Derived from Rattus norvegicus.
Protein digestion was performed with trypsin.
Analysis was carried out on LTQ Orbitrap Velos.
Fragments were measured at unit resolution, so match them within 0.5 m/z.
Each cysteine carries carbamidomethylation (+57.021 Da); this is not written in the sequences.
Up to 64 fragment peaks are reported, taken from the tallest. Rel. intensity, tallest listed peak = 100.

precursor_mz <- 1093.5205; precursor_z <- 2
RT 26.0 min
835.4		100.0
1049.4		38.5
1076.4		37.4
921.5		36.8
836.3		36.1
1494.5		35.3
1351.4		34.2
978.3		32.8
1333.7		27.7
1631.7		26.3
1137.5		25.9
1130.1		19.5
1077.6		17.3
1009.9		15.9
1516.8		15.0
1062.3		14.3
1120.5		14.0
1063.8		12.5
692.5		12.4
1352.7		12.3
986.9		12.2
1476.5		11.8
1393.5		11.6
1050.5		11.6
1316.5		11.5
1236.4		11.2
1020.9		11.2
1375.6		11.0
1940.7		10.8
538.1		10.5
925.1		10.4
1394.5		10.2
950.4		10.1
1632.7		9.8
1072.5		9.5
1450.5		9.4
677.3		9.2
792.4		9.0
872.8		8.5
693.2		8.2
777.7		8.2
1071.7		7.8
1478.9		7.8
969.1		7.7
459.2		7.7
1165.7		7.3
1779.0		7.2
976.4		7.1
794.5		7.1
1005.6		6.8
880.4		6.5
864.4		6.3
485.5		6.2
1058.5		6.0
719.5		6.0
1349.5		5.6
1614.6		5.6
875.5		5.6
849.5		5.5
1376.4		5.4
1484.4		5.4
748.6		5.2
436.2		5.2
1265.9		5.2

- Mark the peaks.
  835.4 -> y7, 950.4 -> y8 +D, 1049.4 -> y9 +V, 1393.5 -> y12 +QTD, 1494.5 -> y13 +T, 1631.7 -> y14 +H, 872.8 -> y15(2+) +L, 986.9 -> y17(2+) +QV, 692.5 -> b6, 921.5 -> b8 +TQ, 1137.5 -> b10 +TD, 1236.4 -> b11 +V, 1351.4 -> b12 +D, 1940.7 -> b17, 1375.6 -> y12-H2O, 1476.5 -> y13-H2O, 1614.6 -> y14-NH3, 1005.6 -> b9-NH3, 1120.5 -> b10-NH3, 1333.7 -> b12-H2O, 538.1 -> y4 or b5-NH3, 836.3 -> y7+i, 1050.5 -> y9+i, 1394.5 -> y12+i, 1632.7 -> y14+i

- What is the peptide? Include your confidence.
  VDQVLHTQTDVDPAEEYAR
Assignment confidence: very high, 99%

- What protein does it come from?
  Thimet oligopeptidase (Thop1, P24155), residues 560 to 578.